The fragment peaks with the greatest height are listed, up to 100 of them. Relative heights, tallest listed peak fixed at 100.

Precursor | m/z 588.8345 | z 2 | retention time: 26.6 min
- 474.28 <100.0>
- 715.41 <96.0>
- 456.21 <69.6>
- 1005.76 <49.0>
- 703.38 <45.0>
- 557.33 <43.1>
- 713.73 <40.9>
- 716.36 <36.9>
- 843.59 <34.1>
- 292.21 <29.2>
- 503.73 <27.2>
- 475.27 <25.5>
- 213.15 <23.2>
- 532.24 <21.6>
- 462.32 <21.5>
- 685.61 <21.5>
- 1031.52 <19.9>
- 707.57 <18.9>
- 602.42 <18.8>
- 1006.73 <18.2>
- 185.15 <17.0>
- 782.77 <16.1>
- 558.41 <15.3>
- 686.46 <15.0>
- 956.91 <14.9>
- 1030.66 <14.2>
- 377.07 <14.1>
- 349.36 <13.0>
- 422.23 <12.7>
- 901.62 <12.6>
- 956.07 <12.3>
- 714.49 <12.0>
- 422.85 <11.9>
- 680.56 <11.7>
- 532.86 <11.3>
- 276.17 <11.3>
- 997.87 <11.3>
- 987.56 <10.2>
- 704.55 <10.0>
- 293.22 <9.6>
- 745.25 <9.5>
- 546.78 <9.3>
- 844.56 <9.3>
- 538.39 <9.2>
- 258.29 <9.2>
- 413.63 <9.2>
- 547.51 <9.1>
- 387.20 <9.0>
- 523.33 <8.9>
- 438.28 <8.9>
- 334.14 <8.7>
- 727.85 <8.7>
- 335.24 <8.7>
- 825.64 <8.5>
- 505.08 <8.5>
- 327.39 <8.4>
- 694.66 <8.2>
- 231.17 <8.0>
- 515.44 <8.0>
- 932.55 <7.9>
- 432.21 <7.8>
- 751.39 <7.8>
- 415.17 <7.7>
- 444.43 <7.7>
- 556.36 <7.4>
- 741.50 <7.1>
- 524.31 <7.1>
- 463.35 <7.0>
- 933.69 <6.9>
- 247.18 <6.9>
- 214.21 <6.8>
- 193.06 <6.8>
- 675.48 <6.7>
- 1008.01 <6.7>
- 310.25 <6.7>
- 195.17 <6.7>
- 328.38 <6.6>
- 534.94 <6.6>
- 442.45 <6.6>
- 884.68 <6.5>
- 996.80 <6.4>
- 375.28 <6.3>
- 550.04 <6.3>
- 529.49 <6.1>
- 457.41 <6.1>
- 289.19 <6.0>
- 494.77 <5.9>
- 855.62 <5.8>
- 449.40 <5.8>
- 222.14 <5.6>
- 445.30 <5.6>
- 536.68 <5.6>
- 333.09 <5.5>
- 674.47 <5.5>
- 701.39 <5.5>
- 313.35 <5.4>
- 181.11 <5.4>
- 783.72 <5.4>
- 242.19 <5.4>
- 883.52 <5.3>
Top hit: LGYKLQPTEK
Probability correct: 99%
Formula: C54H89N13O16
Monoisotopic mass: 1175.6550 Da
Cleavages seen: 7 of 9
Protein: Amine oxidase (IL4I1, A0A8D0TQD1)
Observed mass: 1175.654 Da
Stretches of unproven order: L1-Y3
Peak annotations:
mz,ion
276.17,y2+ +EK
377.07,y3+ +T
474.28,y4+ +P
602.42,y5+ +Q
715.41,y6+ +L
843.59,y7+ +K
334.14,b3+ +LGY
462.32,b4+ +K
703.38,b6+ +LQ
901.62,b8+ +PT
1030.66,b9+ +E
444.43,b4-H2O+
557.33,b5-H2O+
883.52,b8-H2O+
884.68,b8-NH3+
675.48,a6+
463.35,b4+ iso1
475.27,y4+ iso1
704.55,b6+ iso1
716.36,y6+ iso1
844.56,y7+ iso1

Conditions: In terms of species, the sample is from Sus scrofa domesticus. Recorded for this sample: strain: Pietrain; material: epididymal spermatozoa; health: mature fertile; fraction: gel band 15; extract: SDS extraction, SDS-PAGE in-gel tryptic digest. Proteins were proteolysed with trypsin. MS instrument: LTQ Orbitrap Velos | fragmentation: CID. Expect fragment mass errors of up to 0.5 m/z.